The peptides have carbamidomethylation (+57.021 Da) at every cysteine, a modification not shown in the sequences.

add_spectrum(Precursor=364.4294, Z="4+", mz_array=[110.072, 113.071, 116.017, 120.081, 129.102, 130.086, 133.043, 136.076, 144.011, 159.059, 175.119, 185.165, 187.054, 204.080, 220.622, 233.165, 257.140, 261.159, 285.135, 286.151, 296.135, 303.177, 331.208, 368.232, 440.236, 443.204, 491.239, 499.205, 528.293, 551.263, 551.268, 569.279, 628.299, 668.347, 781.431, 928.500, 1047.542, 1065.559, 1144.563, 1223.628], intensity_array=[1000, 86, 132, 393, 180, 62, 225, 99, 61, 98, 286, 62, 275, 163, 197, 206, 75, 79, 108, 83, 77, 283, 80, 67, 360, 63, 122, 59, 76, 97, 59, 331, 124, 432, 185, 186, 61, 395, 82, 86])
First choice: CAGTHFIVEHQR, 0.99
Formula: C62H95N21O18S; Matched intensity: 75%; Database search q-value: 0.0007; Precursor neutral mass: 1453.688 Da; Cleavage: one end was not made by the enzyme
Explained peaks: 175.119 [y1], 303.177 [y2], 440.236 [y3], 220.622 [y3 2+], 569.279 [y4], 668.347 [y5], 781.431 [y6], 928.500 [y7], 1065.559 [y8], 1223.628 [y10], 286.151 [y2-NH3], 551.268 [y4-H2O], 1047.542 [y8-H2O], 133.043 [a1], 204.080 [a2], 233.165 [int. FI-CO], 257.140 [int. HF-CO], 261.159 [int. FI], 285.135 [int. HF], 296.135 [int. GTH], 443.204 [int. GTHF], 110.072 [imm(H)], 120.081 [imm(F)]

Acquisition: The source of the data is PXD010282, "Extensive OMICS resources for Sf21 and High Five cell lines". Species listed for the study: Spodoptera frugiperda and Trichoplusia ni. Recorded for this sample: strain: Sf21; material: cells; extract: tryptic peptides, high pH reversed-phase prefractionated; method: MaxQuant Andromeda peak list, HCD FTMS. The proteins had been digested by trypsin. Multiply charged fragments may be listed at their singly charged m/z, since the data were charge-deconvoluted.